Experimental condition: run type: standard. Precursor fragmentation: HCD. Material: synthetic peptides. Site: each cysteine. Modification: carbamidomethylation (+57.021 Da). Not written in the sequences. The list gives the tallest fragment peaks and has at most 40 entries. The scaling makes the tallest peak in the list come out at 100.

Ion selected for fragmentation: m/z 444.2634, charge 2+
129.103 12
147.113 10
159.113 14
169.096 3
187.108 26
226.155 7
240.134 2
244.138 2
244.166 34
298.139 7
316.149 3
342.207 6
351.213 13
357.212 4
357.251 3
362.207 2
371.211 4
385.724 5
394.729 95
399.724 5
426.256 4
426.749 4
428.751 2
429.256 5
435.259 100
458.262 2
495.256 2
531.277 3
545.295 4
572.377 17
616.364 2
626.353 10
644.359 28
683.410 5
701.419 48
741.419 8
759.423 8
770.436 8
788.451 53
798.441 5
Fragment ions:
mz,ion
147.113,y1+
244.166,y2+
357.251,y3+
572.377,y5+
701.419,y6+
351.213,y6++
788.451,y7+
394.729,y7++
187.108,b2+
316.149,b3+
531.277,b5+
644.359,b6+
741.419,b7+
371.211,b7++
129.103,y1-H2O+
226.155,y2-H2O+
683.410,y6-H2O+
342.207,y6-H2O++
770.436,y7-H2O+
385.724,y7-H2O++
169.096,b2-H2O+
298.139,b3-H2O+
626.353,b6-H2O+
362.207,b7-H2O++
159.113,a2+
616.364,a6+
435.259,precursor-H2O++
458.262,int(EKSL)
Sequence: VSEKSLPK
Est. probability: 99%
Modified residues: none; Chemical formula: C39H70N10O13; Theoretical neutral mass: 886.5124 Da; Precursor mass error: -0.2 ppm; Precursor neutral mass: 886.512 Da; Stretches of unproven order: K4-S5